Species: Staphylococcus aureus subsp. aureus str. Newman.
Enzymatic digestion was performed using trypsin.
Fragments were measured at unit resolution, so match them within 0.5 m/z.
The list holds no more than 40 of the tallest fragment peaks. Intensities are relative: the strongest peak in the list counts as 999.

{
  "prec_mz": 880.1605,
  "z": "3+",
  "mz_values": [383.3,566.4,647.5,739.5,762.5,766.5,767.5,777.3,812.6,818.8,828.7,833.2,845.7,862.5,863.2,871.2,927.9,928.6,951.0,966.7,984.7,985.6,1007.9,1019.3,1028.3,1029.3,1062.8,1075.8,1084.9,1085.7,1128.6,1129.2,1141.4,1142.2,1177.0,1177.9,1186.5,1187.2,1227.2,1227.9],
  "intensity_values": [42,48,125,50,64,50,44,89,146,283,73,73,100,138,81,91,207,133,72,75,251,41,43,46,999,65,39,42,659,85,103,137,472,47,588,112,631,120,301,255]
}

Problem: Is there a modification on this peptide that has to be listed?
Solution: Yes, this peptide carries a heavy SILAC label on K15, a heavy SILAC label on K22 and a heavy SILAC label on K25.

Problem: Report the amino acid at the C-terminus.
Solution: K = lysine.

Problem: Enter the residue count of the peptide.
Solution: 25 residues in total.

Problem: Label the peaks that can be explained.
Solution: y3 at 383.3, b6-H2O at 566.4, y6 at 647.5, y7 at 762.5, y14^2+ at 777.3, y23^3+ at 818.8, b16^2+ at 833.2, y16-H2O^2+ at 862.5, y17^2+ at 927.9, b10-H2O at 966.7, b10 or y18^2+ at 984.7, y19-H2O^2+ at 1019.3, y19^2+ at 1028.3, y20-H2O^2+ at 1075.8, y20^2+ at 1084.9, b22^2+ at 1128.6, y21^2+ at 1141.4, y22^2+ at 1177.0, b23^2+ at 1186.5, y23^2+ at 1227.2

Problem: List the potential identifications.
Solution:
#1 NATALISLLSTNVDK(+8.01)DVIDAGK(+8.01)DLK(+8.01) [0.99]

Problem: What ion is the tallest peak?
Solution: Identity of m/z 1028.3: y19^2+ - the last 19 residues (SLLSTNVDKDVIDAGKDLK), charge 2+.

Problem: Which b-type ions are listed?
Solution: b16, b22 and b23.